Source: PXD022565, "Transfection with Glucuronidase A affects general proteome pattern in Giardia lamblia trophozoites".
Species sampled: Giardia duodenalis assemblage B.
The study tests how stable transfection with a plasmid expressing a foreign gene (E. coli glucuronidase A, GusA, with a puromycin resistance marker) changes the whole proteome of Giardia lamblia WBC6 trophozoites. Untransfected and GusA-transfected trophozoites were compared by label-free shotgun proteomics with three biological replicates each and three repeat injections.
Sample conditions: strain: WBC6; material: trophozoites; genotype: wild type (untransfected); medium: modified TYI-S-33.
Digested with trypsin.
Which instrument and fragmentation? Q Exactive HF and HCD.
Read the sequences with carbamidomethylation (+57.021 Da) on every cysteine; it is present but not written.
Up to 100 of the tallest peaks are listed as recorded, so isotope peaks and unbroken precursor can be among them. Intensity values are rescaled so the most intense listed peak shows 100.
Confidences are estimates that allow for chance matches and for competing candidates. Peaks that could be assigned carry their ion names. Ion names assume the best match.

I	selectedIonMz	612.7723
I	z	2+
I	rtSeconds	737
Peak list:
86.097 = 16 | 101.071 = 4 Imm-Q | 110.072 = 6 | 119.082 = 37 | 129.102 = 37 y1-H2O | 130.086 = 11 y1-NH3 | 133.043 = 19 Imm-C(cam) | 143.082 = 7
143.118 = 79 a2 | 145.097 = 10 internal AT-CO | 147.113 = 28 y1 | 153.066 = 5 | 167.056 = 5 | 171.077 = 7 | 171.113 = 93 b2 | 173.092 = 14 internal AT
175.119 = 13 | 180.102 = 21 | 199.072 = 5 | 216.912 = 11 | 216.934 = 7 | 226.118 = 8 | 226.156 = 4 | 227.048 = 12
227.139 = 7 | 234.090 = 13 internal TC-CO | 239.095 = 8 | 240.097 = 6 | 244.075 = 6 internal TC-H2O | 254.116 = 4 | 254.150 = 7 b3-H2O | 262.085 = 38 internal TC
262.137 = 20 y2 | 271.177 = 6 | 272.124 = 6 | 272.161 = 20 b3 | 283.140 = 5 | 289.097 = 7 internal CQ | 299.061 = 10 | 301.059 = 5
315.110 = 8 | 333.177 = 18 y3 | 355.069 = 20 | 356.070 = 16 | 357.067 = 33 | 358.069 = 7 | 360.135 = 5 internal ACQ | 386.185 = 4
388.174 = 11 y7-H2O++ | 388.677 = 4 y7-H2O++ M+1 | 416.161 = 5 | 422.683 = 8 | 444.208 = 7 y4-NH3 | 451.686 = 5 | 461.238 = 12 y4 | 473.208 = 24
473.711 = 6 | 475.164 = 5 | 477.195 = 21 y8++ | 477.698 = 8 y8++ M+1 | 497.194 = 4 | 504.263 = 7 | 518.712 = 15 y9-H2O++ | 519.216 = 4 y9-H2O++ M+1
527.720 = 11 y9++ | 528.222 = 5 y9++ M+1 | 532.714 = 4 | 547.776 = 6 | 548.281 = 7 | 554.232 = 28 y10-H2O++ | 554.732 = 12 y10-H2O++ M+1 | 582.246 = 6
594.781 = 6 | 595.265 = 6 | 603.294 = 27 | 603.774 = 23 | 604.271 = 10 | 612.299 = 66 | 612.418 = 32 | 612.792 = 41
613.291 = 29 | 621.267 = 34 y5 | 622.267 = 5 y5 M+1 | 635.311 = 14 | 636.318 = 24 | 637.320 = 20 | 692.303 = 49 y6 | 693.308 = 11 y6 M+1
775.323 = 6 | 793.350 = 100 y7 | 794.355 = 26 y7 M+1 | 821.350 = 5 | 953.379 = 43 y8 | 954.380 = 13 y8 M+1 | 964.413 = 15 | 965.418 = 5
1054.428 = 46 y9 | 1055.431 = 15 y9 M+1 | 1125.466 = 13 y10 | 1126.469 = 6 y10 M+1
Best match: VATCTACQADK
Reliability: almost certain, 99%
Modifications: only the fixed ones
Neutral mass: 1223.530 Da
Order not fixed by the main ion series: none